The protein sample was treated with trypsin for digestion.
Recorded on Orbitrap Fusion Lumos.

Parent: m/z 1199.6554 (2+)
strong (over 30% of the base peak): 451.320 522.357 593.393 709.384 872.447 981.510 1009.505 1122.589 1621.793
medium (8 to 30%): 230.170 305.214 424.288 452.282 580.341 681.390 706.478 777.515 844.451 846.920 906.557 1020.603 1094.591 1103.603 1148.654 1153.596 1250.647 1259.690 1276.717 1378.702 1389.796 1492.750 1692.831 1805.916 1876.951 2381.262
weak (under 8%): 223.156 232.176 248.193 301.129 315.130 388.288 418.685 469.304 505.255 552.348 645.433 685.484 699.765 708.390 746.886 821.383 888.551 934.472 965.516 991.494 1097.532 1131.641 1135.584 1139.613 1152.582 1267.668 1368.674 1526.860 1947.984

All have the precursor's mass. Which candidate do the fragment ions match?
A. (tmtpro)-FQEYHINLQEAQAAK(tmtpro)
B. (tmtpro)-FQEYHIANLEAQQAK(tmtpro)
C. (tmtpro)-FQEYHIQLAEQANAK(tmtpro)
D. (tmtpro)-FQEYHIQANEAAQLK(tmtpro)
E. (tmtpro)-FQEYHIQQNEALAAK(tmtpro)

The answer is E. b and y ions that find a matching peak: 15 for A, 13 for B, 15 for C, 13 for D and 27 for E.

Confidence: almost certain, 99%
Peak assignments: 1009.51 b5+, 709.38 b3+, 872.45 b4+, 451.32 y1+, 593.39 y3+, 522.36 y2+, 1122.59 b6+, 981.51 a5+, 1621.79 b10+, 1250.65 b7+, 452.28 b1+, 580.34 b2+, 706.48 y4+, 1276.72 y9+, 777.52 y5+, 305.21 tag ion, 844.45 a4+, 1020.60 y7+, 1692.83 b11+, 1492.75 b9+, 1378.70 b8+, 681.39 a3+, 1259.69 y9-NH3+, 1148.65 y8+, 1805.92 b12+, 1389.80 y10+, 1876.95 b13+, 906.56 y6+, 846.92 b11++, 424.29 a1+, 1094.59 a6+, 1526.86 y11+, 1131.64 y8-NH3+, 1947.98 b14+, 746.89 b9++, 991.49 b5-H2O+, 888.55 y6-H2O+, 301.13 internal YH, 552.35 a2+, 315.13 internal NEA